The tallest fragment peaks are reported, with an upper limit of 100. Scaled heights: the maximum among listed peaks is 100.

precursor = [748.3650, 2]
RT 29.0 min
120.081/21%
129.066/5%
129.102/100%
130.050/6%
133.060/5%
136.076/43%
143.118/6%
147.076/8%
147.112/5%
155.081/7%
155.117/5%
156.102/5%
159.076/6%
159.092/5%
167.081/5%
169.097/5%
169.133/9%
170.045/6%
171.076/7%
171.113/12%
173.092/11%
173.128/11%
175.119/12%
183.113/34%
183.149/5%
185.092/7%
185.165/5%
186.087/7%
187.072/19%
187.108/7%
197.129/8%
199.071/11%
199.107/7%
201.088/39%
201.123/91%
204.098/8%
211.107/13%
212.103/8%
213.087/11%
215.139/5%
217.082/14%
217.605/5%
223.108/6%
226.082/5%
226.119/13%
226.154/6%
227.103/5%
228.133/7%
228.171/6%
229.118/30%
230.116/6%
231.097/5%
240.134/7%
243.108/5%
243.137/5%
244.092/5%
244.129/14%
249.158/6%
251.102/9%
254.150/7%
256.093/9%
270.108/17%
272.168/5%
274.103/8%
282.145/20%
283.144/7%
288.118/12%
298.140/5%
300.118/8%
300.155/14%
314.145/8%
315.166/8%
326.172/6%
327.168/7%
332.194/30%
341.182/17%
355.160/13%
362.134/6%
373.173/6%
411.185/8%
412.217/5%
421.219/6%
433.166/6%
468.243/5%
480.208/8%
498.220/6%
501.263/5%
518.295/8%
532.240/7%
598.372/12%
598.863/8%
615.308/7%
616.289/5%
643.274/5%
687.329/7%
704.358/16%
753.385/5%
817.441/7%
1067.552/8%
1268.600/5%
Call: EVAESYLGESVKNA
Certainty: secure, 99%
Other candidates: none
PTMs: none | Elemental formula: C64H102N16O25 | Mass error: -3.2 ppm | Cleavages seen: 7 of 13 | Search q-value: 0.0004 | Residues whose order the peaks leave open: E1-V2, E4-Y6, G8-E9, S10-V11, N13-A14
Peak identities:
imm. Y: 136.076
y2-H2O: 186.087
y2-NH3: 187.072
a2: 201.123
y2: 204.098
b2-H2O: 211.107
b2: 229.118
internal GES-H2O: 256.093
internal AES-H2O: 270.108
internal GES: 274.103
b3-H2O: 282.145
internal AES: 288.118
b3: 300.155
y3-NH3: 315.166
y3: 332.194
internal GESV: 373.173
b4-H2O: 411.185
b5-H2O: 498.220
y5-NH3: 501.263
y5: 518.295
y7-NH3: 687.329
y7: 704.358
y8: 817.441

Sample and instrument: Recorded for this sample: organism: Alternaria alternata; material: resting conidia. Enzyme used for proteolysis: trypsin. Instrument of acquisition: Q Exactive.